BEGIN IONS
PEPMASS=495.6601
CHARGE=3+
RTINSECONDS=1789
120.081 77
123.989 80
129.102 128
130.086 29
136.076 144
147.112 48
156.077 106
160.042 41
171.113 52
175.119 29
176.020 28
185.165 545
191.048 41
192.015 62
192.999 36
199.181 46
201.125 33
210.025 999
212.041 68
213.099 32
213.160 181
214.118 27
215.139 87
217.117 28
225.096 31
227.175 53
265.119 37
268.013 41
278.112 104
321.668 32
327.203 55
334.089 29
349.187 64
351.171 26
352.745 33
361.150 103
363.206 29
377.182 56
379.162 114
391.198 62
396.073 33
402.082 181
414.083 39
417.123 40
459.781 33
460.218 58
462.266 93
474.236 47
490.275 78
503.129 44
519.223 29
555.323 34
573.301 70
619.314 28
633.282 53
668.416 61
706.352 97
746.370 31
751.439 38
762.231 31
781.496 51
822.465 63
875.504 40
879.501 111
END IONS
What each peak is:
129.102	y1-H2O
130.086	y1-NH3
147.112	y1
352.745	b6 2+
459.781	y8 2+
555.323	y5
668.416	y6
781.496	y7
Leading candidate: KLIIVHLLGTHIK - 90%
Mods: none | Matched intensity: 8% | Bonds covered: 5 of 12 | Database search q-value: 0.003 | Protein: Phosphoethanolamine transferase EptC (eptC, P0CB39) | Protein's organism: Escherichia coli

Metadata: Species in the dataset: Escherichia coli and Saccharomyces cerevisiae. The sample: material: recombinant Trx-Pol32 RBM (aa 248-264) fusion protein expressed in E. coli; treatment: in vitro kinase reaction with TAP-tagged Cka2. Digestion: trypsin. Recorded with HCD fragmentation (instrument: Orbitrap Exploris 480).